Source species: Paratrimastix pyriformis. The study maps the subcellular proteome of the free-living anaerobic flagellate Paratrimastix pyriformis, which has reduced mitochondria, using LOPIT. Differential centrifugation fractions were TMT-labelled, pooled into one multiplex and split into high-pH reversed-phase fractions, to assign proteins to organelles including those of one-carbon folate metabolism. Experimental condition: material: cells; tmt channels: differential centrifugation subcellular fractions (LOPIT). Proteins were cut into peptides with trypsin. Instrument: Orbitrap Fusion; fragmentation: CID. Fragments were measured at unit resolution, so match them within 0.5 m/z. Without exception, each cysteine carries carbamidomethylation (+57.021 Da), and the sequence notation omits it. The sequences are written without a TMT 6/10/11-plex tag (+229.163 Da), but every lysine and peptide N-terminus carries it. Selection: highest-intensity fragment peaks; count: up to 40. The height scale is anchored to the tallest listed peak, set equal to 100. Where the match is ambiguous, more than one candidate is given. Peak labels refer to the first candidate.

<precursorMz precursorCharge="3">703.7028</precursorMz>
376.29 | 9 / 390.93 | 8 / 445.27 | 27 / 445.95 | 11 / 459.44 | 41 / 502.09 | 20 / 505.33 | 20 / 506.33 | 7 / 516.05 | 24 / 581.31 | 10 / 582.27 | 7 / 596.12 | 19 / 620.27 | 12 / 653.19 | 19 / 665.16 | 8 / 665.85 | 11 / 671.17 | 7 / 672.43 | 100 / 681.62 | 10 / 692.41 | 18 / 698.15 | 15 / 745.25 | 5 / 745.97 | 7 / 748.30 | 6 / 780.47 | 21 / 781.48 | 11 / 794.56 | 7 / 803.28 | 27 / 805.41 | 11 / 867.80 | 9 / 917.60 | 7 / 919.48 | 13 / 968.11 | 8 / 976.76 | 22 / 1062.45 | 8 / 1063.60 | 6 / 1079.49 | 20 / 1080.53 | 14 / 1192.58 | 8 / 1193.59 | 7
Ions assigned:
y1 +K	376.29
y2 +E	505.33
y3 +D	620.27
y4 +Q	748.30
y5 +G	805.41
y6 +N	919.48
y7 +C	1079.49
y8 +I	1192.58
b3 +TIH	581.31
b5 +QA	780.47
b5^2	390.93
b6 +H	917.60
b6^2	459.44
b7^2 +I	516.05
b8^2 +C	596.12
b9^2 +N	653.19
b10^2 +G	681.62
b11^2 +Q	745.25
b12^2 +D	803.28
b13^2 +E	867.80
y7-NH3	1062.45
b10-H2O^2	672.43
y2+i	506.33
b5+i	781.48
y7-NH3+i	1063.60
y7+i	1080.53
y8+i	1193.59
Best hit: TIHQAHICNGQDEK
ID confidence: firm
PTMs: only the fixed ones | Precursor mass error: +1.3 ppm | Intensity explained: 73% | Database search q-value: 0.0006 | Specificity: one end was not made by the enzyme